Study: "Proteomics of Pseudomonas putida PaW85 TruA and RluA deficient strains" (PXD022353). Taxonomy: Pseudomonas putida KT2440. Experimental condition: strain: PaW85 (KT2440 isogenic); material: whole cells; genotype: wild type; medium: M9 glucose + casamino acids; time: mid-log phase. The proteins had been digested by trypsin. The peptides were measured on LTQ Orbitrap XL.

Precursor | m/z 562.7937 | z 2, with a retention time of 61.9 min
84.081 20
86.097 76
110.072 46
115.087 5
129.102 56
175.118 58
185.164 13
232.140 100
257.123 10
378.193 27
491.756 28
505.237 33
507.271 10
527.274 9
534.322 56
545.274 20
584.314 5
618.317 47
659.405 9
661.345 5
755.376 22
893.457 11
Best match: AAGGLHLSADGR (confidence 0.99)
Calculated mass: 1123.5734 Da
Precursor error: -0.5 ppm
Share of listed intensity explained: 72%
Source protein: L-alpha-hydroxyglutaric acid gamma-lactonase (ppgL, Q88LB4)
Measured neutral mass: 1123.573 Da
Annotated peaks:
m/z 86.097: imm L/I
m/z 110.072: imm H
m/z 115.087: a2
m/z 175.118: y1
m/z 232.140: y2
m/z 257.123: b4
m/z 378.193: y7 2+
m/z 491.756: y10 2+
m/z 505.237: y5
m/z 507.271: b6
m/z 527.274: y11 2+
m/z 618.317: y6
m/z 755.376: y7
m/z 893.457: b10